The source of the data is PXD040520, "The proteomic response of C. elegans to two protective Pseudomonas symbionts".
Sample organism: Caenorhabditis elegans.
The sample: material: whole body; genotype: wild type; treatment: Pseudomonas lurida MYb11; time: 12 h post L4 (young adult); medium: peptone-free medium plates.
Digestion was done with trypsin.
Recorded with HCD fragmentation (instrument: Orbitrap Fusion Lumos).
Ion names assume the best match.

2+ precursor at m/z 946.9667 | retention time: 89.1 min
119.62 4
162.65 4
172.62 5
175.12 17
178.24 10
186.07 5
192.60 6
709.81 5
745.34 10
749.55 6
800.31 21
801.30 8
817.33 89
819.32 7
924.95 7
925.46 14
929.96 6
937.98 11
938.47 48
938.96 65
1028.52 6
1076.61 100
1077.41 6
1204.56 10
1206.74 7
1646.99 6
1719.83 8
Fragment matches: 175.12 = y1 +R, 1076.61 = y10, 817.33 = b7, 1719.83 = y16-NH3, 800.31 = b7-NH3, 709.81 = b13-NH3++, 937.98 = p-H2O++, 938.47 = p-NH3++, 938.96 = p-NH3++ isotope
Shortlist: {"RPSSNC[+57.0215]DPYTVTGALVR": 0.60, "another sequence or form": 0.40}
Neutral mass: 1891.919 Da